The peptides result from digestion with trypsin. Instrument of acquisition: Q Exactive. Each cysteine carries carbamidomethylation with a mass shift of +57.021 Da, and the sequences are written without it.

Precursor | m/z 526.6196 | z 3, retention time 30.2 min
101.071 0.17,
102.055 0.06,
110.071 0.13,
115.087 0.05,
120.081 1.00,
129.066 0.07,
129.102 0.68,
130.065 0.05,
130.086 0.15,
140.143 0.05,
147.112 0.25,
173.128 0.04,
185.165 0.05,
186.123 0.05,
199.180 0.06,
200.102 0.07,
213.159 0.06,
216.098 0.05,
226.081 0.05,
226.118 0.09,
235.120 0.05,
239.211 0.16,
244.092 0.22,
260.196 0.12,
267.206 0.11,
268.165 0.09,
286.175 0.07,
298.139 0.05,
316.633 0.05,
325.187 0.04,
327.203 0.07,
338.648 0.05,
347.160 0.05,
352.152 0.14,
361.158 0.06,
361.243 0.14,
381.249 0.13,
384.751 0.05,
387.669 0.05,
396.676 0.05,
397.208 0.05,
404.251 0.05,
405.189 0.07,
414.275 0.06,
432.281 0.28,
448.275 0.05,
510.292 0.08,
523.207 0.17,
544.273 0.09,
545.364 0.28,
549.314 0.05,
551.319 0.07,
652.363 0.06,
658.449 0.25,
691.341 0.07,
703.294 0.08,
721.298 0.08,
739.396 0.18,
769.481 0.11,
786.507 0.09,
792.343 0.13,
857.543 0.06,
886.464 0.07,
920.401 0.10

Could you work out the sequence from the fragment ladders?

Since the precursor at m/z 526.6196 has charge 3+, its neutral mass is 1576.837 Da.

In the y series, reading runs from the C-terminus and begins at water plus a proton (19.018):
y1 147.112: +128.094 = K
y2 260.196: +113.084 = L/I
y3 361.243: +101.047 = T
y4 432.281: +71.038 = A
y5 545.364: +113.083 = L/I
y6 658.449: +113.085 = L/I
y7 786.507: +128.058 = Q
y8 857.543: +71.036 = A
What is left from the last y ion to MH+: 720.30 = an unassigned stretch

For the b series, read from the N-terminus and start from a proton (1.007):
b? 129.066: +128.059 = a mass that would fit Q, or A + G
b? 226.118: +97.052 = P
b? 523.207: +297.089 = a mass that would fit C(+57.02) + H
b? 792.343: +269.136 = an unassigned stretch
b? 920.401: +128.058 = Q

Joining the ladders at b 523.207 and y 857.543: 198.10 = a mass that would fit P + T

Reading, N- to C-terminus: {128.059}P{297.089}{198.10}AQLLATLK (unresolved stretches are given as masses). I and L are not distinguished.

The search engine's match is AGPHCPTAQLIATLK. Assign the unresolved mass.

AG weighs 128.059, for the gap of 128.059.
HC(cam) weighs 297.090, for the gap of 297.089.
PT weighs 198.100, for the gap of 198.10.
Total: 1576.840 Da calculated, 1576.837 Da from the precursor.

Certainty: 99%
Peak annotations:
mz,ion
129.10,y_1-H2O
545.36,y_5
432.28,y_4
147.11,y_1
658.45,y_6
101.07,a_2
523.21,b_5
130.09,y_1-NH3
352.15,b_7-H2O++
361.24,y_3
110.07,immonium H
792.34,b_8
260.20,y_2
769.48,y_7-NH3
920.40,b_9
268.17,IAT-H2O internal
226.12,b_3
786.51,y_7
703.29,b_7-H2O
200.10,AQ internal
129.07,b_2
286.18,IAT internal
361.16,b_7++
857.54,y_8
384.75,y_7-H2O++
387.67,b_8-H2O++
235.12,PH internal
396.68,b_8++